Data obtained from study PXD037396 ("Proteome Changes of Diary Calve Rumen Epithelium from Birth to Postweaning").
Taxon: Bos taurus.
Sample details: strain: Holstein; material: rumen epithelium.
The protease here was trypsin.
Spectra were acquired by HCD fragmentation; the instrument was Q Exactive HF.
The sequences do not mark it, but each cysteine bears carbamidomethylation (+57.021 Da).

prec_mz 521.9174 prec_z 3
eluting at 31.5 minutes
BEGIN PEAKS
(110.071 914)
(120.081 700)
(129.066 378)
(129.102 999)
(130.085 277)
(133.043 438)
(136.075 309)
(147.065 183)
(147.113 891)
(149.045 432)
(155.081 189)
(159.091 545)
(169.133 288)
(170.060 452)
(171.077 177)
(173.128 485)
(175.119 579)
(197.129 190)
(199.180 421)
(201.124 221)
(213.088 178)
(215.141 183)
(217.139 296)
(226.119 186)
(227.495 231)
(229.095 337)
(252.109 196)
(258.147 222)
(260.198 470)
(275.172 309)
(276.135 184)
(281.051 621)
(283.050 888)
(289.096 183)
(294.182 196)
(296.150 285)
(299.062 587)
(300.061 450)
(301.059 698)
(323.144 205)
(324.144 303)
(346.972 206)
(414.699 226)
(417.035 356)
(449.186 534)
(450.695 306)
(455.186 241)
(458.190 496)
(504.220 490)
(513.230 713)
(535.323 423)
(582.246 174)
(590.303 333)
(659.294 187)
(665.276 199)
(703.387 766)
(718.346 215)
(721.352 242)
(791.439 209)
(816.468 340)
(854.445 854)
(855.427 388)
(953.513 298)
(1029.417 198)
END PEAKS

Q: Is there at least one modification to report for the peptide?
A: Negative.

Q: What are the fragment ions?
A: immonium H at 110.071, immonium F at 120.081, b2 at 129.066, y1-18 at 129.102, y1-17 at 130.085, immonium C(cam) at 133.043, y1 at 147.113, y2 at 260.198, internal-AGF at 276.135, b3 at 289.096, internal-ANH at 323.144, y5 at 535.323, y13(2+) at 718.346, y8 at 854.445, y9 at 953.513, b10 at 1029.417

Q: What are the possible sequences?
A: GACANHVSTMAGFLK
Conf.: 99%

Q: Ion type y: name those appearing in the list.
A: y1, y2, y5, y8, y9 and y13.

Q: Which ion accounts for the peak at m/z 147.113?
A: The ion y1 gives the peak at m/z 147.113; it corresponds to the last residue (K), charge 1+.

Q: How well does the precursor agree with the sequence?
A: Referenced to the computed m/z of 521.9184, the error is -1.9 ppm.